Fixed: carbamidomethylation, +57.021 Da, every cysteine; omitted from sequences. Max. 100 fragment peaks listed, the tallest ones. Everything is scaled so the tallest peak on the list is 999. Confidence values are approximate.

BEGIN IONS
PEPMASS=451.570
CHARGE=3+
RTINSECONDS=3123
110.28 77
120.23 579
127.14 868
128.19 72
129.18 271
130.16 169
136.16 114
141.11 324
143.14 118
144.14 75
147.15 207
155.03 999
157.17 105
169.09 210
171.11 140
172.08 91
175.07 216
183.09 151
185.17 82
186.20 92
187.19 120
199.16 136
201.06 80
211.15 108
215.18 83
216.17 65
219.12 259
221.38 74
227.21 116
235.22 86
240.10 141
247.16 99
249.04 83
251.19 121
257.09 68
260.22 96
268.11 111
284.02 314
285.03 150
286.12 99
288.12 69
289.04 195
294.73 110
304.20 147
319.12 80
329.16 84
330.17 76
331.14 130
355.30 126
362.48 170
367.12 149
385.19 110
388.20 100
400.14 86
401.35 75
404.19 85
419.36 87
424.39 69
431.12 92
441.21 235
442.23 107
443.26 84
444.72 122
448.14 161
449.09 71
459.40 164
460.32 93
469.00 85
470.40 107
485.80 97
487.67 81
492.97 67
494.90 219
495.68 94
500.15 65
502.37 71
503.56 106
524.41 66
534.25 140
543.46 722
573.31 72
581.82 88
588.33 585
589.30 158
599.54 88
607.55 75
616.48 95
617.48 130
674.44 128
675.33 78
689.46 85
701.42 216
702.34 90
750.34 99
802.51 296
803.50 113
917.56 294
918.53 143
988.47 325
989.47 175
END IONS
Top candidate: GPLPADTLFHER 99%
Molecular formula: C61H93N17O18
Theoretical neutral mass: 1351.6884 Da
Matched intensity: 43%
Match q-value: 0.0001
Order not shown by the fragments: G1-P2
Annotated peaks:
- 175.07: y1
- 304.20: y2
- 441.21: y3
- 221.38: y3++
- 588.33: y4
- 701.42: y5
- 802.51: y6
- 917.56: y7
- 459.40: y7++
- 988.47: y8
- 494.90: y8++
- 543.46: y9++
- 155.03: b2
- 157.17: y1-H2O
- 127.14: a2
- 120.23: F immonium
- 589.30: y4 13C
- 702.34: y5 13C
- 803.50: y6 13C
- 918.53: y7 13C
- 989.47: y8 13C

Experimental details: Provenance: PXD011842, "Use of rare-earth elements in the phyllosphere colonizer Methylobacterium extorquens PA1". The sample under study is from Methylorubrum extorquens PA1. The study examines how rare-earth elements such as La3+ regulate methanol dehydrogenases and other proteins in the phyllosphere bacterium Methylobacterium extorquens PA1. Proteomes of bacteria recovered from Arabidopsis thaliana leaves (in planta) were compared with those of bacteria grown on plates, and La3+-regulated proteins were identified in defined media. Conditions of this sample: strain: PA1; material: bacterial cells. Cleavage enzyme: trypsin. Run on Orbitrap Fusion, fragmented with HCD. Low-resolution MS/MS; allow 0.5 m/z on fragment masses.